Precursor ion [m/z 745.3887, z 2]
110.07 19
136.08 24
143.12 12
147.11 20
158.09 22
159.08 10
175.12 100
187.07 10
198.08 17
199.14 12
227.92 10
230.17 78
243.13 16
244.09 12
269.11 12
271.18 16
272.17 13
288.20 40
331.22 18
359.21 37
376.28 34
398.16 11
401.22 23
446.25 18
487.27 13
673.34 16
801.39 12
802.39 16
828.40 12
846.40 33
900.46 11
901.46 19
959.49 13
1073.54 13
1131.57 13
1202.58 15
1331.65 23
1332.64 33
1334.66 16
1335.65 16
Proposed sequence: (tmt)-EQEETINELR (99%)
PTMs: a TMT 6/10/11-plex tag on the N-terminus
Calculated mass: 1488.7623 Da
Error: +0.4 ppm
Share of listed intensity explained: 51%
Bonds covered: 6 of 9
Taxon: Homo sapiens
Stretches of unproven order: E3-T5, N7-E8
Annotation:
110.07 19 ?
136.08 24 ?
143.12 12 ?
147.11 20 ?
158.09 22 y1-17
159.08 10 ?
175.12 100 y1
187.07 10 ?
198.08 17 ?
199.14 12 ?
227.92 10 ?
230.17 78 intact tag
243.13 16 EL internal
244.09 12 NE internal
269.11 12 ?
271.18 16 y2-17
272.17 13 ?
288.20 40 y2
331.22 18 a1
359.21 37 b1
376.28 34 ?
398.16 11 ?
401.22 23 ?
446.25 18 ?
487.27 13 b2
673.34 16 ?
801.39 12 ?
802.39 16 ?
828.40 12 b5-18
846.40 33 b5
900.46 11 ?
901.46 19 ?
959.49 13 b6
1073.54 13 ?
1131.57 13 y9
1202.58 15 b8
1331.65 23 ?
1332.64 33 ?
1334.66 16 ?
1335.65 16 ?

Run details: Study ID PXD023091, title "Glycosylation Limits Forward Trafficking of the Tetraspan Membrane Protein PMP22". Derived from Homo sapiens. The study asks how N-glycosylation and ER quality control factors limit plasma membrane trafficking of PMP22 and its Charcot-Marie-Tooth disease variants. Myc-tagged wild type, glycosylation-deficient N41Q and unstable L16P PMP22 were expressed in HEK293 cells and co-immunoprecipitated with anti-myc beads; interacting proteins were quantified by TMT 6-plex against mock (untagged) controls. Recorded for this sample: strain: HEK293; material: cell lysate; treatment: anti-myc co-immunoprecipitation (PMP22 bait); extract: anti-myc immunoprecipitate; method: TMT 6-plex, MudPIT LC-MS/MS. The protein sample was treated with trypsin for digestion. The method of fragmentation was HCD.